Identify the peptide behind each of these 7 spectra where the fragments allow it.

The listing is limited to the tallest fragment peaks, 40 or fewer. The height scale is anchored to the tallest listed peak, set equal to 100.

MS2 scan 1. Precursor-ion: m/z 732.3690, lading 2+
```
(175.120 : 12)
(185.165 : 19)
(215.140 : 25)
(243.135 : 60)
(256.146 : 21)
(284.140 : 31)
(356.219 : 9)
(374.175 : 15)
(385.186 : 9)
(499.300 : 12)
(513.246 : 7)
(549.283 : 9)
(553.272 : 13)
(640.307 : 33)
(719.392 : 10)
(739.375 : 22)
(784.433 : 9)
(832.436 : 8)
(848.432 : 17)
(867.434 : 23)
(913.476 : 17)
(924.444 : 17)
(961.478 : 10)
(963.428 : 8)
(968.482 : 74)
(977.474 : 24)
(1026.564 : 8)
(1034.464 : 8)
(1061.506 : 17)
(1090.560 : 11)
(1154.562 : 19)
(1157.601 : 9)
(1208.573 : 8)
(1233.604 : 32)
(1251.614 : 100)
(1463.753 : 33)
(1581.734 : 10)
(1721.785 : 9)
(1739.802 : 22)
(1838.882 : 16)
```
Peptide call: LEMLEEAVQVM(ox)R
Estimated confidence: 90%
Not ruled out: n/a
PTMs: oxidation on M11
Mass error: +5.1 ppm
Cleavages seen: 7 of 11
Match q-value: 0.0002
Species: Streptomyces rimosus
Fragment matches:
mz,ion
175.120,y1
549.283,y4
719.392,y6
848.432,y7
977.474,y8
1090.560,y9
243.135,b2
374.175,b3
784.433,y7-CH4SO
913.476,y8-CH4SO
1026.564,y9-CH4SO
1157.601,y10-CH4SO
215.140,a2

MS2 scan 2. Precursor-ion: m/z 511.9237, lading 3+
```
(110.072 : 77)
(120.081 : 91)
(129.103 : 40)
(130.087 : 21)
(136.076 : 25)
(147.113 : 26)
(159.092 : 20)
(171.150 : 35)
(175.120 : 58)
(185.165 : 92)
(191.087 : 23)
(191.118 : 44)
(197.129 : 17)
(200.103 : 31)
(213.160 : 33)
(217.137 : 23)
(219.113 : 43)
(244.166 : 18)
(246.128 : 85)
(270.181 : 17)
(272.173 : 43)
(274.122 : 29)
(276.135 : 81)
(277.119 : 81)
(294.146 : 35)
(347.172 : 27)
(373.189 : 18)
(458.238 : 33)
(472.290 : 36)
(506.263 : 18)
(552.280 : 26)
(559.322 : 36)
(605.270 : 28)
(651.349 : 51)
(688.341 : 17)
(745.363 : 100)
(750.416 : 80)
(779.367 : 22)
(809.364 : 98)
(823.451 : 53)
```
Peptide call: M(ox)EQQLDTLSPVTR
Estimated confidence: 90%
Not ruled out: n/a
PTMs: oxidation on M1
Mass error: -0.8 ppm
Cleavages seen: 3 of 12
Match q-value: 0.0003
Species: Streptomyces rimosus
Fragment matches:
mz,ion
175.120,y1
472.290,y4
559.322,y5

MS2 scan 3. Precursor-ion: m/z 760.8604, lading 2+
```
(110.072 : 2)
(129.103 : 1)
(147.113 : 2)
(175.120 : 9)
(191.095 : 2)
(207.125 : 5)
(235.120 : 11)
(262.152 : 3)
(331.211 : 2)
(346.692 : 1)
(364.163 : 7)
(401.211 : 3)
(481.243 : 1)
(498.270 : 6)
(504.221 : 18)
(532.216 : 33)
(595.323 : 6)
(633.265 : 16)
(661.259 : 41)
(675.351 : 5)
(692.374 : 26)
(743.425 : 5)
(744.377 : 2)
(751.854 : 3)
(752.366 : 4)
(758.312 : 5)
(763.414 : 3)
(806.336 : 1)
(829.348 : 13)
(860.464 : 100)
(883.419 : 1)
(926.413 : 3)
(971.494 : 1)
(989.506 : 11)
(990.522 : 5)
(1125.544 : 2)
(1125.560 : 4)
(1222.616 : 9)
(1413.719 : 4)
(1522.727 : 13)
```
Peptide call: (pyro)-QGEPHEPAPPPPER
Estimated confidence: 99%
Not ruled out: n/a
PTMs: cyclisation to pyroglutamate on the N-terminus
Mass error: +0.5 ppm
Cleavages seen: 8 of 13
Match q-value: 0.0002
Species: Streptomyces rimosus
Fragment matches:
mz,ion
175.120,y1
401.211,y3
498.270,y4
595.323,y5
692.374,y6
763.414,y7
860.464,y8
989.506,y9
532.216,b5
661.259,b6
758.312,b7
829.348,b8
481.243,y4-NH3
675.351,y6-NH3
971.494,y9-H2O
504.221,a5
633.265,a6
751.854,parent-H2O^2
207.125,int(PH-CO)
235.120,int(PH)
364.163,int(EPH)
110.072,Imm-H

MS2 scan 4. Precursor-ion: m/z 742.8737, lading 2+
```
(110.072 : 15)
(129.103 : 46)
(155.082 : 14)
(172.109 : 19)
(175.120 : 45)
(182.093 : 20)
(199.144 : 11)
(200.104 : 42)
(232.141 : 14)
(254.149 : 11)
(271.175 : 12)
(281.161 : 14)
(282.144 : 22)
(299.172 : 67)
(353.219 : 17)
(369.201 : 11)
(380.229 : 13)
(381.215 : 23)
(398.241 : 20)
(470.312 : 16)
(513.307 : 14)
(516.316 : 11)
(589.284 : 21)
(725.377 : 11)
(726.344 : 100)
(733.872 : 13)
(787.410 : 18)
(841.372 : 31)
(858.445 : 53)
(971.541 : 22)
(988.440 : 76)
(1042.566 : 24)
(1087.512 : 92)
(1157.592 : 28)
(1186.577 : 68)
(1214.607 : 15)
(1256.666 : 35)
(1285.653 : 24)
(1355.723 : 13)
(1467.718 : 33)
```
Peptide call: QAVVVFDHGYHGR
Estimated confidence: 99%
Not ruled out: n/a
PTMs: none
Mass error: +0.5 ppm
Cleavages seen: 10 of 12
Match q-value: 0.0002
Species: Streptomyces rimosus
Fragment matches:
mz,ion
175.120,y1
232.141,y2
369.201,y3
589.284,y5
726.344,y6
841.372,y7
988.440,y8
1087.512,y9
1186.577,y10
1285.653,y11
200.104,b2
299.172,b3
398.241,b4
182.093,b2-H2O
281.161,b3-H2O
282.144,b3-NH3
380.229,b4-H2O
381.215,b4-NH3
172.109,a2
271.175,a3
733.872,parent-H2O^2
199.144,int(VV)
110.072,Imm-H

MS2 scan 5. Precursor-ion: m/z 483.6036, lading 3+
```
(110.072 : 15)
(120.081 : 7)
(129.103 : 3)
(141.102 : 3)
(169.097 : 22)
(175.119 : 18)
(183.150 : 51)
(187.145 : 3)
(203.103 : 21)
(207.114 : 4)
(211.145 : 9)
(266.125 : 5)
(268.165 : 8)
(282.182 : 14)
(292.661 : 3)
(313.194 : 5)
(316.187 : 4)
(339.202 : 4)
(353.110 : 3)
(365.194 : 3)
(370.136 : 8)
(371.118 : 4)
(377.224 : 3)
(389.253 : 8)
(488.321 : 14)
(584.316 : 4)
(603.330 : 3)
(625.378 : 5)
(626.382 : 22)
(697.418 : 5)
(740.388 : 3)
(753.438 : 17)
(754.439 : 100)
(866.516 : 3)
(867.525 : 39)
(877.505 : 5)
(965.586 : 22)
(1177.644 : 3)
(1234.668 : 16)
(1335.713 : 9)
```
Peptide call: LTGPGRPSVPSAPGR
Estimated confidence: 90%
Not ruled out: n/a
PTMs: none
Mass error: -0.4 ppm
Cleavages seen: 5 of 14
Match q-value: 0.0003
Species: Streptomyces rimosus
Fragment matches:
mz,ion
175.119,y1
584.316,y6
292.661,y6^2
1177.644,y12
1234.668,y13
1335.713,y14
187.145,a2

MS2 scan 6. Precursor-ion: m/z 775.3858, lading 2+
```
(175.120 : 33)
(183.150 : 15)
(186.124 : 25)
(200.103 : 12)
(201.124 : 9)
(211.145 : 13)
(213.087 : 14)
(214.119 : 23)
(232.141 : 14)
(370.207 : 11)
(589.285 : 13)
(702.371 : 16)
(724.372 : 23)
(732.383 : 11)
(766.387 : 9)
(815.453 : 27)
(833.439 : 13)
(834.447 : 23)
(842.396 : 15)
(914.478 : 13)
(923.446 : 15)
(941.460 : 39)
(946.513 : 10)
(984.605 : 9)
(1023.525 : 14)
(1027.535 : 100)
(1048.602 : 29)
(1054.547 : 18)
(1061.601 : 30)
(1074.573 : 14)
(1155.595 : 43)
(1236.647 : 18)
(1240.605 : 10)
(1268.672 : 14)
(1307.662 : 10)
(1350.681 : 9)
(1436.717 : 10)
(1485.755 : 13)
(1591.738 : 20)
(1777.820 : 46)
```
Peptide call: M(ox)PDEPITFTDLVR
Estimated confidence: 60%
Not ruled out: something unlisted (confidence 40%)
Fragment matches:
mz,ion
175.120,y1
1061.601,y9
833.439,y7-H2O
834.447,y7-NH3
766.387,parent-H2O^2

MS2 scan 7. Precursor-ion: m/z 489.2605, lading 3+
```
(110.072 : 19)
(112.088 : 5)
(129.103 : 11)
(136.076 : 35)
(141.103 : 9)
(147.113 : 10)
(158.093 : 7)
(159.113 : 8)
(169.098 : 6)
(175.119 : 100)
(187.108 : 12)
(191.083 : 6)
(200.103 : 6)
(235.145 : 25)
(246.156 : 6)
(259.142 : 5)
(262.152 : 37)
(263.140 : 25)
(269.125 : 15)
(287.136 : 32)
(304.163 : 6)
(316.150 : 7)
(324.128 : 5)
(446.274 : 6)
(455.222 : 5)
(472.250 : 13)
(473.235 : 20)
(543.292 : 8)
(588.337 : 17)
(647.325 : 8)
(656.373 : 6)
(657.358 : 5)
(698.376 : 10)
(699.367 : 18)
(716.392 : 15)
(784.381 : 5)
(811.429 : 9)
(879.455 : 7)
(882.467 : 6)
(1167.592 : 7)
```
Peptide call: QAVAQALHHTAYR
Estimated confidence: 90%
Not ruled out: n/a
PTMs: none
Mass error: +0.7 ppm
Cleavages seen: 5 of 12
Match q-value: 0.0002
Species: Streptomyces rimosus
Fragment matches:
mz,ion
175.119,y1
647.325,y5
784.381,y6
1167.592,y10
200.103,b2
158.093,y1-NH3
879.455,y7-H2O
110.072,Imm-H
112.088,Imm-R-NH3
136.076,Imm-Y

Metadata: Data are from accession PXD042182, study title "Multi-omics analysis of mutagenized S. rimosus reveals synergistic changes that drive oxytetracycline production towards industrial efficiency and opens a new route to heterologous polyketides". This one is from Streptomyces rimosus subsp. rimosus. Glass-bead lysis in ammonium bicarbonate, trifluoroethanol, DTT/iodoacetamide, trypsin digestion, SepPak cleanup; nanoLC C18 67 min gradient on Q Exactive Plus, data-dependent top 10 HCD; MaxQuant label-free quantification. Proteins were subjected to digestion with trypsin. Charge deconvolution was applied to those fragments whose charge was readable.